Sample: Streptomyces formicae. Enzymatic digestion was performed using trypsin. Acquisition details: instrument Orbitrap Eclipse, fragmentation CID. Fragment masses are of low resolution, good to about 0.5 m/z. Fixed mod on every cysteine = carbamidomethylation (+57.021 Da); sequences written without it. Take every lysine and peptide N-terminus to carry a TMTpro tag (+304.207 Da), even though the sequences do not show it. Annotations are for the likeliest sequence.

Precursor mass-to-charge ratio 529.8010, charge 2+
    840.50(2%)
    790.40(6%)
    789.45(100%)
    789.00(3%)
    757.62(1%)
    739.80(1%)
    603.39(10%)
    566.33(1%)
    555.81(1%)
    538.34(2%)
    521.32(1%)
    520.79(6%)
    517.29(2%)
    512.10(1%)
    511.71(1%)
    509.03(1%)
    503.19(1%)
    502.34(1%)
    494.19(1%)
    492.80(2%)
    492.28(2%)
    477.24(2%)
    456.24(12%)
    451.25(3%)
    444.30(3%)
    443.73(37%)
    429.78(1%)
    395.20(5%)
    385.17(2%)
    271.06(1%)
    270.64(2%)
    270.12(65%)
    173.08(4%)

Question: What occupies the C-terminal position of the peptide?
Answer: Glycine, i.e. G.

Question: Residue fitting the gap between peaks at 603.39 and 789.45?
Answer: It works out to 186.06, which fits tryptophan (W) (residue mass 186.08).

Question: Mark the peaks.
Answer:
* 173.08 = y2
* 270.12 = y3
* 456.24 = y4
* 520.79 = precursor-H2O^2
* 603.39 = b3
* 789.45 = b4
* 790.40 = b4 iso1

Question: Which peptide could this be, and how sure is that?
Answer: GLQWPPG
Chance of being right: 95%

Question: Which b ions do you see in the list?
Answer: b3 and b4.

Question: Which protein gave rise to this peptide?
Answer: Bis(5'-nucleosyl)-tetraphosphatase (Asymmetrical) (KY5_2664c, A0A291Q7T6), residues 111 to 117.